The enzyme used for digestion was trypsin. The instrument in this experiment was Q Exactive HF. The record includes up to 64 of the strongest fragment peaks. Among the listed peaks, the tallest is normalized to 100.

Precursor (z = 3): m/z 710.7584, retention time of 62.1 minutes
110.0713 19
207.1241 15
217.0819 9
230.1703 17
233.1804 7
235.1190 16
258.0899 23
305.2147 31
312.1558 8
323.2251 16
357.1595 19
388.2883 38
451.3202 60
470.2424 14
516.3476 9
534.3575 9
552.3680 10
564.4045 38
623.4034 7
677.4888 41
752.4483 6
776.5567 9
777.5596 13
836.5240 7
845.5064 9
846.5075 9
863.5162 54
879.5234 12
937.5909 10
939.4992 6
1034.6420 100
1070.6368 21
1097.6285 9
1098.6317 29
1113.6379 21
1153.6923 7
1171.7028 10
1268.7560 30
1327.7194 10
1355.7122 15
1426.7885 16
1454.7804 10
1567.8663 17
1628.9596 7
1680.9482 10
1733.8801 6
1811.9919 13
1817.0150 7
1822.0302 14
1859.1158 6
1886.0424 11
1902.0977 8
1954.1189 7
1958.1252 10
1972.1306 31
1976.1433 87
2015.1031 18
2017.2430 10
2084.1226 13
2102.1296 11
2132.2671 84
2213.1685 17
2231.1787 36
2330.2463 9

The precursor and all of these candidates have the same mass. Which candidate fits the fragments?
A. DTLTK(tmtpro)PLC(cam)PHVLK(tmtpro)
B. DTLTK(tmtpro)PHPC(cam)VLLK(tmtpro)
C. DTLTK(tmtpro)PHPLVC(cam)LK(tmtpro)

B (DTLTK(tmtpro)PHPC(cam)VLLK(tmtpro)).

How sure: firm, 99%
Matched peaks: 451.32 y1, 863.52 b5, 677.49 y3, 564.40 y2, 305.21 intact tag, 357.16 PC(cam)V internal, 110.07 imm. H, 470.24 PC(cam)VL internal, 846.51 b5-H2O isotope, 217.08 b2, 1097.63 b7, 776.56 y4, 845.51 b5-H2O, 312.16 b3-H2O